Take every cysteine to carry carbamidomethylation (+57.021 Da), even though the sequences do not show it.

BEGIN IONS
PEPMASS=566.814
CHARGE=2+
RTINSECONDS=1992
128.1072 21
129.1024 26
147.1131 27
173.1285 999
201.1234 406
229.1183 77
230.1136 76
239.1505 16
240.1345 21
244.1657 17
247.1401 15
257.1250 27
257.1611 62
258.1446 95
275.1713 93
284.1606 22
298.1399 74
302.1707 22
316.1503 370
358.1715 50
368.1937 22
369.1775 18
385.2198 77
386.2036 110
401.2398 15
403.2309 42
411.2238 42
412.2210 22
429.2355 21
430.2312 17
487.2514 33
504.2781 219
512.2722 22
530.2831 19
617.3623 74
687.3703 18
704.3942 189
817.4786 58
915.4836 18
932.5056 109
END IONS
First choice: SLDLSITQQK - confident, 99%
Modified residues: none; Elemental formula: C48H85N13O18; Intensity explained: 95%; Stretches of unproven order: S1-L2
Fragment annotation: y1 at 147.1131; y2 at 275.1713; y3 at 403.2309; y4 at 504.2781; y5 at 617.3623; y6 at 704.3942; y7 at 817.4786; y8 at 932.5056; b2 at 201.1234; b3 at 316.1503; b4 at 429.2355; y1-H2O at 129.1024; y2-H2O at 257.1611; y2-NH3 at 258.1446; y3-H2O at 385.2198; y3-NH3 at 386.2036; y4-NH3 at 487.2514; y6-NH3 at 687.3703; y8-NH3 at 915.4836; b3-H2O at 298.1399; b4-H2O at 411.2238; a2 at 173.1285; a4 at 401.2398; internal LD at 229.1183; internal TQ at 230.1136; internal QQ at 257.1250; internal SIT-H2O at 284.1606; internal SIT at 302.1707; internal TQQ at 358.1715; internal SITQ at 430.2312

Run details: Sample details: run type: standard. Method used for fragmentation: HCD. Sample: chemically synthesised peptides.